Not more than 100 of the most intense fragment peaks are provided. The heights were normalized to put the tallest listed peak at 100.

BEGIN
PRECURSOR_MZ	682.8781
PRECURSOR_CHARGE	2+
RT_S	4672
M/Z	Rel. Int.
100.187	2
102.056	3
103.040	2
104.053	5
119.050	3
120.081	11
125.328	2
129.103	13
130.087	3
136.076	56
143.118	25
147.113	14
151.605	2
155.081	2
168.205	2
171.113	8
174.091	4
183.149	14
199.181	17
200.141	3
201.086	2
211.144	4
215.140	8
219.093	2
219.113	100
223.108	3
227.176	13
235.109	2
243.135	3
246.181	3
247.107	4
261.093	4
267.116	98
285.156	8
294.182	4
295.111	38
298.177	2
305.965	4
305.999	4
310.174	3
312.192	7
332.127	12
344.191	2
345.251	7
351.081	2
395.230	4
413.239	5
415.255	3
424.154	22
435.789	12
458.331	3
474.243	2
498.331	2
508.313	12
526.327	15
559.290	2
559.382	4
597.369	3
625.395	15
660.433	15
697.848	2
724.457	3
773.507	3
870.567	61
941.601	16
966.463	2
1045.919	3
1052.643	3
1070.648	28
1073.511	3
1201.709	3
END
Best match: YMEAPITTLVVK (99%)
PTMs: none
Elemental formula: C63H105N13O18S
Calculated monoisotopic mass: 1363.7421 Da
Backbone bonds with an ion: 10 of 11
Protein: Metal-binding protein (CD630_35930, Q181J4)
Taxon: Clostridioides difficile
Measured neutral mass: 1363.742 Da
Peak assignments: 147.113 = y1, 246.181 = y2, 345.251 = y3, 458.331 = y4, 559.382 = y5, 660.433 = y6, 773.507 = y7, 870.567 = y8, 435.789 = y8^2+, 941.601 = y9, 1070.648 = y10, 295.111 = b2, 424.154 = b3, 129.103 = y1-H2O, 130.087 = y1-NH3, 1052.643 = y10-H2O, 267.116 = a2, 183.149 = internal PI-CO, 201.086 = internal EA, 211.144 = internal PI, 215.140 = internal IT, 261.093 = internal ME, 294.182 = internal PIT-H2O, 312.192 = internal PIT, 332.127 = internal MEA, 413.239 = internal PITT, 415.255 = internal TTLV, 526.327 = internal PITTL, 625.395 = internal PITTLV, 102.056 = imm. E, 104.053 = imm. M, 136.076 = imm. Y

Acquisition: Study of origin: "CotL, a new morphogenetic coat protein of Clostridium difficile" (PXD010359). Species sampled: Clostridioides difficile 630. Conditions of this sample: strain: 630; material: spores; extract: total spore proteins, urea 8 M. The peptides come from proteins digested with trypsin. Instrument and fragmentation method: Q Exactive HF, HCD.